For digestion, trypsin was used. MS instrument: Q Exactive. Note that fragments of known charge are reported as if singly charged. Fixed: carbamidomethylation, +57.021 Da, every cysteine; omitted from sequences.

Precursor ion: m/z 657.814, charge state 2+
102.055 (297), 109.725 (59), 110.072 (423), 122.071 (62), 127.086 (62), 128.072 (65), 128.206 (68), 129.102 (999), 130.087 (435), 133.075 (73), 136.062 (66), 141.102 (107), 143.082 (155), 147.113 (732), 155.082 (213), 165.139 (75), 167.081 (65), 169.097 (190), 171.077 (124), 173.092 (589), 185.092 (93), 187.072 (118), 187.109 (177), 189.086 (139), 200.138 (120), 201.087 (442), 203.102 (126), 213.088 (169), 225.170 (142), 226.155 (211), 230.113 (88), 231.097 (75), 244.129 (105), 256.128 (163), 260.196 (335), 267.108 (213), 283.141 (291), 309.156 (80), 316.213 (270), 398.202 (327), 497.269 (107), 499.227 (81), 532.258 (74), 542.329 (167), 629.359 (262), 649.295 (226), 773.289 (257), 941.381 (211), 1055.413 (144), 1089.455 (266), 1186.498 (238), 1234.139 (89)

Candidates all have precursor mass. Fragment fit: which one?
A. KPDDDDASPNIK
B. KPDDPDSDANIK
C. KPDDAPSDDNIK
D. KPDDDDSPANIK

D, that is, KPDDDDSPANIK. Count of matched b and y ions: 7 for A, 6 for B, 6 for C and 9 for D.

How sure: 99%
Matched peaks: 129.102 [y(1)-H2O], 130.087 [y(1)-NH3], 147.113 [y(1)], 226.155 [b(2)], 256.128 [internal SPA], 260.196 [y(2)], 283.141 [internal PAN], 542.329 [y(5)], 629.359 [y(6)], 649.295 [p-NH3(2+)], 773.289 [b(7)], 941.381 [b(9)], 1055.413 [b(10)], 1089.455 [y(10)]